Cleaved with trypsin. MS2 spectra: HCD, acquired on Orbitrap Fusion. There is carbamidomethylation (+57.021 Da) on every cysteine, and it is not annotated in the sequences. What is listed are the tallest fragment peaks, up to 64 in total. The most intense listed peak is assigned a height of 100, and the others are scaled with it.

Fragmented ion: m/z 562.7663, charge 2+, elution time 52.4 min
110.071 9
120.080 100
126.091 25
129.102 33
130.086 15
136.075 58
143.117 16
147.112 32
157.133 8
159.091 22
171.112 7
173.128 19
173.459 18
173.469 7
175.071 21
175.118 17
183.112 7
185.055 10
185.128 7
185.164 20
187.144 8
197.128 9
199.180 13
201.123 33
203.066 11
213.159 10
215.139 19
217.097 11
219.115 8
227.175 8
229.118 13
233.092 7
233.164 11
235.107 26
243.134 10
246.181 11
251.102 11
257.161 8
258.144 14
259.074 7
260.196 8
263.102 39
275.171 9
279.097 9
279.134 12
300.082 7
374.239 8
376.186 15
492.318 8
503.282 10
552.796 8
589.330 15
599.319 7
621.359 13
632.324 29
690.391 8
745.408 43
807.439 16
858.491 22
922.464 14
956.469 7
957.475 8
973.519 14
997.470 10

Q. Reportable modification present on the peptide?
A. The answer is no.

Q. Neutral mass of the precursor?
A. The neutral mass is 1123.518 Da, from (m/z − 1.00728) × 2.

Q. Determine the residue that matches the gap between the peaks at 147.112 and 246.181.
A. Taking the difference yields 99.069, in agreement with valine (V), residue mass 99.068.

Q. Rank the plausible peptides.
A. DSDWEFVVK (99%)

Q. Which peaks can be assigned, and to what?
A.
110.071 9 unknown
120.080 100 imm. F
126.091 25 unknown
129.102 33 y(1)-H2O
130.086 15 y(1)-NH3
136.075 58 unknown
143.117 16 unknown
147.112 32 y(1)
157.133 8 unknown
159.091 22 imm. W
171.112 7 unknown
173.128 19 unknown
173.459 18 unknown
173.469 7 unknown
175.071 21 a(2)
175.118 17 unknown
183.112 7 unknown
185.055 10 b(2)-H2O
185.128 7 unknown
185.164 20 unknown
187.144 8 unknown
197.128 9 unknown
199.180 13 unknown
201.123 33 unknown
203.066 11 b(2)
213.159 10 unknown
215.139 19 unknown
217.097 11 unknown
219.115 8 unknown
227.175 8 unknown
229.118 13 unknown
233.092 7 unknown
233.164 11 unknown
235.107 26 unknown
243.134 10 unknown
246.181 11 y(2)
251.102 11 unknown
257.161 8 unknown
258.144 14 unknown
259.074 7 unknown
260.196 8 unknown
263.102 39 unknown
275.171 9 unknown
279.097 9 unknown
279.134 12 unknown
300.082 7 b(3)-H2O
374.239 8 unknown
376.186 15 internal EFV
492.318 8 y(4)
503.282 10 unknown
552.796 8 unknown
589.330 15 unknown
599.319 7 unknown
621.359 13 y(5)
632.324 29 unknown
690.391 8 unknown
745.408 43 unknown
807.439 16 y(6)
858.491 22 unknown
922.464 14 y(7)
956.469 7 unknown
957.475 8 unknown
973.519 14 unknown
997.470 10 unknown

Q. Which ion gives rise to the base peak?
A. For m/z 120.080, the assignment is imm. F: the immonium ion of phenylalanine.